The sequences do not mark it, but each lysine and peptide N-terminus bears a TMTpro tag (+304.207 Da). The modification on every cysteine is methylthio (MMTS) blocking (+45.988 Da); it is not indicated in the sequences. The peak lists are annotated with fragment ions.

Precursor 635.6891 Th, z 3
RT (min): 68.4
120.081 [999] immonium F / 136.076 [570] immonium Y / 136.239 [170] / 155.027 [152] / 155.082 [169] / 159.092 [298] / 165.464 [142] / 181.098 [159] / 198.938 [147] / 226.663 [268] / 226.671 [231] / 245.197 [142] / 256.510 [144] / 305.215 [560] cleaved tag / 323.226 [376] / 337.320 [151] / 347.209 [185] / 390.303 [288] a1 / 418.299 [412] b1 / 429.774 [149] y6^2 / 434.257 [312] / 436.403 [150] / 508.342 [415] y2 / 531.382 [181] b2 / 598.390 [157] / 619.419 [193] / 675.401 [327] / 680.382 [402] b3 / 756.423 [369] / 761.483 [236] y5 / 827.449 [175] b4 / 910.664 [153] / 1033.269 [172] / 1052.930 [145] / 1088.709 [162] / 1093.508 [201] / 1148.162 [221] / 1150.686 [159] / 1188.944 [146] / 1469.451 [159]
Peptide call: ILCFYGPPGVGK [0.99]
Modifications: only the fixed ones
Molecular formula: C77[13C]14H143N15[15N]4O20S2
Calculated mass: 1904.0549 Da
Precursor mass error: -5.0 ppm
Organism: Homo sapiens

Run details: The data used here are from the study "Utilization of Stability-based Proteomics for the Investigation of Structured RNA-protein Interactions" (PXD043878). The sample comes from Homo sapiens. The sample: strain: LNCaP; material: nuclear lysate. enzyme=trypsin. Instrument: Orbitrap Exploris 480; fragmentation: HCD.